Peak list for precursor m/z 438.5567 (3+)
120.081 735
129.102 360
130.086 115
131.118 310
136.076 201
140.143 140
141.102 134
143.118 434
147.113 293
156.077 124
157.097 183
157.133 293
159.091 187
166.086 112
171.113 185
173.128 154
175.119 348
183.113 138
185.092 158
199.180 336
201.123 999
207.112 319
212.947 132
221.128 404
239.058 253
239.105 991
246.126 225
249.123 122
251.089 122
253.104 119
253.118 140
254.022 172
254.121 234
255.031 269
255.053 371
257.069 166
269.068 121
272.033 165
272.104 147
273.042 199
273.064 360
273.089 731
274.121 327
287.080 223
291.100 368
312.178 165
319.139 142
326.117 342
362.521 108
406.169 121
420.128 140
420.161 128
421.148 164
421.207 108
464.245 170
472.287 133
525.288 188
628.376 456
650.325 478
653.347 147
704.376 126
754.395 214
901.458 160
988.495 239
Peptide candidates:
#1 DLPSFTQNVHR	99%
Modifications: none
Molecular formula: C57H88N18O18
Mass error: -3.1 ppm
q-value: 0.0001
From protein: Exportin-6 (XPO6, Q96QU8)
Taxon: Homo sapiens
Order not shown by the fragments: D1-L2, N8-V9
Fragment assignments: 120.08 = F immonium; 175.12 = y1; 201.12 = a2; 312.18 = y2; 362.52 = y9^3; 525.29 = y4; 653.35 = y5; 754.40 = y6; 901.46 = y7; 988.50 = y8

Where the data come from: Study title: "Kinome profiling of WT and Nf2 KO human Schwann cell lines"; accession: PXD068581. The sample was prepared from Homo sapiens. Cell lysates (1 mg protein) enriched on multiplexed kinase inhibitor beads (MIB), eluted, reduced, alkylated, trypsin digested, desalted; nanoLC C18 120-min gradient, Orbitrap data-dependent HCD MS/MS. The sample: strain: hTERT ipn02.3 2lambda Schwann cell line; material: cultured Schwann cells; genotype: NF2 knockout; clone: NF2 knockout clone 3; medium: DMEM with 10% fetal bovine serum; extract: multiplexed kinase inhibitor bead (MIB) enrichment. The proteins were cleaved with trypsin. Instrument: Q Exactive HF, HCD.